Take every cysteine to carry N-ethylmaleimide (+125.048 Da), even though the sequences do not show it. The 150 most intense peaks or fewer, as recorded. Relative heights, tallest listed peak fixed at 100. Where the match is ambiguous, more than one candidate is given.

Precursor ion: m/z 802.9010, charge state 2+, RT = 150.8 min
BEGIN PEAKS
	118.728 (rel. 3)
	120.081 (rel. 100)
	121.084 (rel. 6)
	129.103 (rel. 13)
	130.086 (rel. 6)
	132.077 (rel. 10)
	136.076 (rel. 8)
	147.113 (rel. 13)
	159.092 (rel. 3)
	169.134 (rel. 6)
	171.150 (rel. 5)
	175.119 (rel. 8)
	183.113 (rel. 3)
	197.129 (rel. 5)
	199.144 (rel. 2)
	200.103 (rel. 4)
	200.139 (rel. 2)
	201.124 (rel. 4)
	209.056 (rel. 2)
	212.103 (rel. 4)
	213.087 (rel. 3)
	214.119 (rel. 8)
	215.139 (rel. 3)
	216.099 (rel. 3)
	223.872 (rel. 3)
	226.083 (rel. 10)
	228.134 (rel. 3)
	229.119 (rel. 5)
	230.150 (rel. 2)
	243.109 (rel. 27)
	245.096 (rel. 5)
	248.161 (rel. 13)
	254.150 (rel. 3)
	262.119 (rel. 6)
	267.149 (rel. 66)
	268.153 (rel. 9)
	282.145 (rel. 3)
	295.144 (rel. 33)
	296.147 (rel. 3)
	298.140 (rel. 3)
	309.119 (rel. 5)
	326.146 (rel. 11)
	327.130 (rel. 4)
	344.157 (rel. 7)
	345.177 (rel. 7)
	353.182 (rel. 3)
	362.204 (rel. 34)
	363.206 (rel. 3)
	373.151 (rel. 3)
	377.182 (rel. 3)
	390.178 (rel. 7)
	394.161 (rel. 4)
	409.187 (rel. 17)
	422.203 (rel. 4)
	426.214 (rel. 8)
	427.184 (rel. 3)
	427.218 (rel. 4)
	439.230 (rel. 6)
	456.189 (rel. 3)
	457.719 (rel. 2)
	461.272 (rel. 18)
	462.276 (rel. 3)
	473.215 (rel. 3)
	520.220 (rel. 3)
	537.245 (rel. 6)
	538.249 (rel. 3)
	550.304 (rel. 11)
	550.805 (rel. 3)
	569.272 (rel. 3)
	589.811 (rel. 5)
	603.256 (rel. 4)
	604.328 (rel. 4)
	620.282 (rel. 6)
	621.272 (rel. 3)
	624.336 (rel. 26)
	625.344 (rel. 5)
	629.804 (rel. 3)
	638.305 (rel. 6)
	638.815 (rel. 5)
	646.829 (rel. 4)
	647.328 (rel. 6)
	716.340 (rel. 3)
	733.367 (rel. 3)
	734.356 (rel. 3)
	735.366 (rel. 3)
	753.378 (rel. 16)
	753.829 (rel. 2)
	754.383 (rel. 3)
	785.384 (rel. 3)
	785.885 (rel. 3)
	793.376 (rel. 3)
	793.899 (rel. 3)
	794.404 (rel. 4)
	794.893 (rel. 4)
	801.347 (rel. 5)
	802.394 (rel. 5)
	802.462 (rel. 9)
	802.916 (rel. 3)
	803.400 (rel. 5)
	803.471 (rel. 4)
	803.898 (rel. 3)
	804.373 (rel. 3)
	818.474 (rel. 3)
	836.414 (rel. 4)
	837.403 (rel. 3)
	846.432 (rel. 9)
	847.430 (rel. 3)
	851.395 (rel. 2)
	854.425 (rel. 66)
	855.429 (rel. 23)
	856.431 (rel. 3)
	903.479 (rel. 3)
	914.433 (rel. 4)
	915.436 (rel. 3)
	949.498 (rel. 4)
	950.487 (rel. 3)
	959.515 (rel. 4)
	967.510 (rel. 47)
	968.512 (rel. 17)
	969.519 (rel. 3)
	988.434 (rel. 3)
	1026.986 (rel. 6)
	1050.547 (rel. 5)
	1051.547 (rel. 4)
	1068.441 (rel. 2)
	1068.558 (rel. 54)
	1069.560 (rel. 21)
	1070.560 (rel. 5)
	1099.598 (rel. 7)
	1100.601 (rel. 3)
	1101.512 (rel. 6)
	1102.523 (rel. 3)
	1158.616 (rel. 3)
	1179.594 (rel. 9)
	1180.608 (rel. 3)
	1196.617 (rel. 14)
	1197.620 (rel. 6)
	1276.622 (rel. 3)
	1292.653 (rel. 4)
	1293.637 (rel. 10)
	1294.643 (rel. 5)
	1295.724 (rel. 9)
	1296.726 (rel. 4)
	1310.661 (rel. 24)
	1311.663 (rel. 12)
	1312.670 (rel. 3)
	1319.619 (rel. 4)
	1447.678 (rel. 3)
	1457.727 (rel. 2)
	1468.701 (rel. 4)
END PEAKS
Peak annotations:
ion	m/z
y1 +K	147.113
y2 +T	248.161
y3 +N	362.204
y4 +V	461.272
y5 +Y	624.336
y6 +E	753.378
y7 +T	854.425
y8 +I	967.510
y9 +T	1068.558
y10 +Q	1196.617
y11 +N	1310.661
y12 +F	1457.727
b2 +FF	295.144
b3 +N	409.187
b4 +Q	537.245
y1-H2O	129.103
y1-NH3	130.086
y2-H2O	230.150
y3-NH3	345.177
y7-H2O	836.414
y7-NH3	837.403
y8-H2O	949.498
y8-NH3	950.487
y9-H2O	1050.547
y10-NH3	1179.594
y10-H2O++	589.811
y11-H2O	1292.653
y11-NH3	1293.637
y11-H2O++	646.829
b4-NH3	520.220
b5-H2O	620.282
b5-NH3	621.272
b6-H2O	733.367
b6-NH3	734.356
a2	267.149
prec-H2O++	793.899
TI-H2O internal	197.129
VN internal	214.119
TI internal	215.139
NT internal	216.099
NQ internal	243.109
FN internal	262.119
NQT-H2O internal	326.146
NQT internal	344.157
YVN internal	377.182
FNQ internal	390.178
TEY internal	394.161
immonium F	120.081
immonium Y	136.076
immonium F M+1	121.084
a2 M+1	268.153
b2 M+1	296.147
y3 M+1	363.206
y4 M+1	462.276
b4 M+1	538.249
y5 M+1	625.344
y11-H2O++ M+1	647.328
y6 M+1	754.383
prec-H2O++ M+1	794.404
y7 M+1	855.429
y7 M+2	856.431
y8 M+1	968.512
y8 M+2	969.519
y9-H2O M+1	1051.547
y9 M+1	1069.560
y9 M+2	1070.560
y10-NH3 M+1	1180.608
y10 M+1	1197.620
y11-NH3 M+1	1294.643
y11 M+1	1311.663
y11 M+2	1312.670
Top candidate: FFNQTITEYVNTK
Conf.: secure
Also possible: none
Intensity explained: 73%
Protein: AT25231p (Strip, Q8IRD5)
Location: 638-650
Stretches of unproven order: none

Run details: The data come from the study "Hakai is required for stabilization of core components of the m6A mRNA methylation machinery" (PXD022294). Species of origin: Drosophila melanogaster. Protein cleavage by trypsin. MS instrument: Q Exactive Plus | fragmentation: HCD.